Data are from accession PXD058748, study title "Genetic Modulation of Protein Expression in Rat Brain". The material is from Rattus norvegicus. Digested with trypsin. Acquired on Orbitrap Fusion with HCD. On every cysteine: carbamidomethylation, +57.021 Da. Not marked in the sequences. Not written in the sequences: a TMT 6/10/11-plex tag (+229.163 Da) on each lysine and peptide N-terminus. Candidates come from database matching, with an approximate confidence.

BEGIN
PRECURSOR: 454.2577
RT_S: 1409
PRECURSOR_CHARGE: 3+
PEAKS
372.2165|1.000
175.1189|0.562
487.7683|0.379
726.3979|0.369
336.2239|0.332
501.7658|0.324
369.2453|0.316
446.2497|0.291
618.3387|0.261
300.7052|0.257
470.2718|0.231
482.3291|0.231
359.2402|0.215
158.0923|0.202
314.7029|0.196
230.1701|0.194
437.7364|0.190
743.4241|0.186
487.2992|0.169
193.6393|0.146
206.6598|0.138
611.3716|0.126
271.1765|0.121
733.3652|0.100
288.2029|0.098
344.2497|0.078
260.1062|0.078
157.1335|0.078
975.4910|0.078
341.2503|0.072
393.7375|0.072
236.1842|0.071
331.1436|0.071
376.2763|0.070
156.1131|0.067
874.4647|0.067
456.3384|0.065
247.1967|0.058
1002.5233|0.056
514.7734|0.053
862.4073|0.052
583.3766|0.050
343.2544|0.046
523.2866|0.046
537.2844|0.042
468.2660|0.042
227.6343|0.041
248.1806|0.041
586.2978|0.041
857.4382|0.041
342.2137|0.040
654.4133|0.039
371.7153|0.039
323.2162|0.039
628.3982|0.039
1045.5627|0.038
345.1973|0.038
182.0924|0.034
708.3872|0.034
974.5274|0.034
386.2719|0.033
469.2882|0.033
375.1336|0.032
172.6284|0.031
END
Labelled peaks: y1 +R at 175.1189 | y2 +L at 288.2029 | y3 +A at 359.2402 | y4 +Q at 487.2992 | y5 +M at 618.3387 | y6 +D at 733.3652 | y7 +E at 862.4073 | y8 +L at 975.4910 | b1 +R at 386.2719 | b1^2 at 193.6393 | b3 +LE at 628.3982 | b3^2 at 314.7029 | b4 +D at 743.4241 | b4^2 at 372.2165 | b5 +M at 874.4647 | b5^2 at 437.7364 | b6 +Q at 1002.5233 | b6^2 at 501.7658 | b7^2 +A at 537.2844 | y1-NH3 at 158.0923 | y2-NH3 at 271.1765 | y3-NH3 at 342.2137 | y4-H2O at 469.2882 | y4-NH3 at 470.2718 | b2-NH3 at 482.3291 | b3-NH3 at 611.3716 | b4-NH3 at 726.3979 | b5-NH3 at 857.4382 | a6 at 974.5274 | internal MQ at 260.1062 | internal MQA at 331.1436 | internal DMQ at 375.1336 | cleaved tag at 230.1701
Candidate peptides:
- RLEDMQALR, 0.99
Modifications: only the fixed ones | Backbone bonds with an ion: 8 of 8 | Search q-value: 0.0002 | Protein match: Misshapen-like kinase 1 (Mink1, F1LP90) | Species: Rattus norvegicus | Observed mass: 1359.751 Da